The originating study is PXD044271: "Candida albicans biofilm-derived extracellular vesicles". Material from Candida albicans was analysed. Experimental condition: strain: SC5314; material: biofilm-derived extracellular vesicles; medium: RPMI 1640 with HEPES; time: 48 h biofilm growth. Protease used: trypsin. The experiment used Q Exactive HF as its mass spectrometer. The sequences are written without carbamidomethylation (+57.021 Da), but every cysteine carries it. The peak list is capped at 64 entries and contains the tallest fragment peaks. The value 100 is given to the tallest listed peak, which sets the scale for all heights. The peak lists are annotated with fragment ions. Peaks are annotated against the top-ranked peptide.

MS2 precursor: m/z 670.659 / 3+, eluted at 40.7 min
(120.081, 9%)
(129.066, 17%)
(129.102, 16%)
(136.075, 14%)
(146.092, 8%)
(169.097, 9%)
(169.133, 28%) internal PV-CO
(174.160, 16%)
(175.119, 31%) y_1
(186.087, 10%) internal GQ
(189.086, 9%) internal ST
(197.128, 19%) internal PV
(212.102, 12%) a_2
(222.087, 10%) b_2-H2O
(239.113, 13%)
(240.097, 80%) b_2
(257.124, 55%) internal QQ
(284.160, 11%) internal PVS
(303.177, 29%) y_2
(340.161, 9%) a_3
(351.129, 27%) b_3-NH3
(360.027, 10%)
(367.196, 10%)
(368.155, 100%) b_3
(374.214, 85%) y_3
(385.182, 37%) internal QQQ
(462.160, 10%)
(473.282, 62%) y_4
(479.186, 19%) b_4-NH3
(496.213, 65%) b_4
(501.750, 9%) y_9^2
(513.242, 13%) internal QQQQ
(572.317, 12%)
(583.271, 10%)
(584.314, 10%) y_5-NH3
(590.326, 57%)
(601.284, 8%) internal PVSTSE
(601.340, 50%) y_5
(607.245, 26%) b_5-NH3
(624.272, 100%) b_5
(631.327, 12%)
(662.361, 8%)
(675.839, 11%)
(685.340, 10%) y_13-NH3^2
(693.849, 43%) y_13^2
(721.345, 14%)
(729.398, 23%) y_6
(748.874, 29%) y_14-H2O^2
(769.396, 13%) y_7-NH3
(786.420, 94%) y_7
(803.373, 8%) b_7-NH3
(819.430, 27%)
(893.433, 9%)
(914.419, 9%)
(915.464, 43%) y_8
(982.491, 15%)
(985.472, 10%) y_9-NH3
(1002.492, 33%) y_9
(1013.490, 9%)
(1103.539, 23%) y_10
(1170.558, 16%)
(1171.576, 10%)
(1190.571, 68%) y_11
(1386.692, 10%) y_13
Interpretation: (pyro)-QQQQQPVSTSEGQQVAQR (99%)
Modified residues: cyclisation to pyroglutamate on the N-terminus
Calculated mass: 2008.9562 Da
Matched intensity: 79%
Protein match: GTP-binding protein RHO1 (RHO1, O42825)
Residues: 137-154
Neutral mass: 2008.955 Da